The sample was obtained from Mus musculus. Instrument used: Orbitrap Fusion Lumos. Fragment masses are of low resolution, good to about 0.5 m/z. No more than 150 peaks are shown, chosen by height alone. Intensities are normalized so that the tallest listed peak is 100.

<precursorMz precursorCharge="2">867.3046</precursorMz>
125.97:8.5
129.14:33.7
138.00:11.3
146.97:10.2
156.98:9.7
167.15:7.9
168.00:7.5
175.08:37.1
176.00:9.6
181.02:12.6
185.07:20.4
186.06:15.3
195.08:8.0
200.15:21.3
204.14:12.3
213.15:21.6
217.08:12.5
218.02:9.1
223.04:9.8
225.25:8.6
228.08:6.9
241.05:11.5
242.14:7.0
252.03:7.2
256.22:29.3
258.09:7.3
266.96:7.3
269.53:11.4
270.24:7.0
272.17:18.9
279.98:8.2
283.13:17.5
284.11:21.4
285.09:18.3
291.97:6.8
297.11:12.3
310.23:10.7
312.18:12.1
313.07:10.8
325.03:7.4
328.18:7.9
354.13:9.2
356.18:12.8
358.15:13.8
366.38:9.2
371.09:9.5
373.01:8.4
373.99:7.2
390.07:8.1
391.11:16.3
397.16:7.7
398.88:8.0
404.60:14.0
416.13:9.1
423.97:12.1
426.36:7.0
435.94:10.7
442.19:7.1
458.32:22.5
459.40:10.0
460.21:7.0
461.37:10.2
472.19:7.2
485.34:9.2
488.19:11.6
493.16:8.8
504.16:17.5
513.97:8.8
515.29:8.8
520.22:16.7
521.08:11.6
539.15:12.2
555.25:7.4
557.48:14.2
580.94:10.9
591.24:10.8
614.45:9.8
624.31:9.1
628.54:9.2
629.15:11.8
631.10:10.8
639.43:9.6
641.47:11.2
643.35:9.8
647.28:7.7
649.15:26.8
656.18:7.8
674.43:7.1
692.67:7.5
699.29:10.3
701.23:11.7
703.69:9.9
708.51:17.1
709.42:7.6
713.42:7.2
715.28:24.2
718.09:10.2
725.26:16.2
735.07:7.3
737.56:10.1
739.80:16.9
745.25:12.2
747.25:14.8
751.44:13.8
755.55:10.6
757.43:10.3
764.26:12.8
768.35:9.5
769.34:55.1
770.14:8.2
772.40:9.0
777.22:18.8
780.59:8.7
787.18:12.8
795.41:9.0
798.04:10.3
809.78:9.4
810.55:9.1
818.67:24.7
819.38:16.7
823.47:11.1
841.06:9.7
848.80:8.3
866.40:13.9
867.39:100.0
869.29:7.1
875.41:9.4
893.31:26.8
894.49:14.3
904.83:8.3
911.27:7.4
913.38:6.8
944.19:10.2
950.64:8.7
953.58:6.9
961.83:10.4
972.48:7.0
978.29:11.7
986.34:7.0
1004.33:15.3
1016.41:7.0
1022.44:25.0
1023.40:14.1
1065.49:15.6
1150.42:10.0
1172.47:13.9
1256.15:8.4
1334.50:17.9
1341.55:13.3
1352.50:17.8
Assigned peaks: 175.08 is y1; 649.15 is y5; 893.31 is y7; 1022.44 is y8; 818.67 is precursor-H3PO4 2+; 284.11 is b3-H3PO4; 185.07 is b2-H3PO4; 1352.50 is y11; 283.13 is b2; 520.22 is y4; 391.11 is y3; 1004.33 is y8-H2O; 747.25 is y6-NH3; 894.49 is y7 iso1; 1023.40 is y8 iso1; 764.26 is y6; 1150.42 is y9; 371.09 is b4-H3PO4; 354.13 is a3
Best match: S(ph)DVSDQEEDEESER (0.95)
PTMs: phosphorylation on S1
Molecular formula: C62H97N18O38P
Precursor error: -0.1 ppm
Backbone bonds with an ion: 10 of 13
Species: Mus musculus
Neutral mass: 1732.595 Da
Residues the ladder does not order: S1-D2, S4-D5, S12-E13